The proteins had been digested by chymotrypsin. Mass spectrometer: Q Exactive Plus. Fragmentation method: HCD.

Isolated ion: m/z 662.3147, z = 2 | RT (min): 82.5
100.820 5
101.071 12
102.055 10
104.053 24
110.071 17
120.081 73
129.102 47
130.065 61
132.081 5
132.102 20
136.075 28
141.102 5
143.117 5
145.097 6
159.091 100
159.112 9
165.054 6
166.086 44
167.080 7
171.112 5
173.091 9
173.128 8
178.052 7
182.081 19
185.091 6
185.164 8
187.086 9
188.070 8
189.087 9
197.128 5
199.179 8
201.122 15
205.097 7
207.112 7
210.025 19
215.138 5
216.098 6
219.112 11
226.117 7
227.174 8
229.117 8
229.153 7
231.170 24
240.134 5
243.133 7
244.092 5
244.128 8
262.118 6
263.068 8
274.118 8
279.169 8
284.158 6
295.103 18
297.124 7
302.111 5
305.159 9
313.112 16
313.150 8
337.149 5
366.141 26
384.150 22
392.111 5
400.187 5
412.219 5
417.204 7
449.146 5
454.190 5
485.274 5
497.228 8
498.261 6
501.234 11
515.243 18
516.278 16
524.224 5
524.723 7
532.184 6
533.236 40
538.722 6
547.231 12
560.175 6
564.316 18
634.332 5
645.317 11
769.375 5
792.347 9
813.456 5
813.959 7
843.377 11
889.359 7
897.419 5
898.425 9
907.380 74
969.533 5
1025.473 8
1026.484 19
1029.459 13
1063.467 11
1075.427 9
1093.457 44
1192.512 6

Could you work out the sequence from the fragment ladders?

In neutral form, the 2+ precursor at m/z 662.3147 has a mass of 1322.615 Da.

Beginning at a proton (1.007), read the b ions from the N-terminus:
b(n) 417.204: +416.197 = a gap, left open
b(n) 516.278: +99.074 = V
b(n) 645.317: +129.039 = E
b(n) 792.347: +147.030 = M(+15.99)
b(n) 907.380: +115.033 = D
b(n) 1093.457: +186.077 = W
b(n) 1192.512: +99.055 = V
Mass difference, last b ion to MH+ minus H2O: 113.10 = L/I

Reading, N- to C-terminus: [gap 416.197]VEM[Oxidation]DWVL (unresolved stretches are given as masses). L is written for L/I.

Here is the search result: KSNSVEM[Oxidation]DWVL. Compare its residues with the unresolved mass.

KSNS weighs 416.202, for the gap of 416.197.
Its calculated mass is 1322.618 Da, and the precursor gives 1322.615.

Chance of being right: 0.99
Fragment ions: 102.055 = imm(E) | 104.053 = imm(M) | 132.102 = y1 | 159.091 = imm(W) | 231.170 = y2 | 313.150 = b3-NH3 | 392.111 = int. EM[Oxidation]D | 400.187 = b4-NH3 | 417.204 = b4 | 449.146 = int. M[Oxidation]DW | 454.190 = b8++ | 498.261 = b5-H2O | 516.278 = b5 | 538.722 = b9-NH3++ | 547.231 = b9++ | 645.317 = b6 | 792.347 = b7 | 843.377 = b8-CH4SO | 889.359 = b8-H2O | 907.380 = b8 | 1029.459 = b9-CH4SO | 1093.457 = b9 | 1192.512 = b10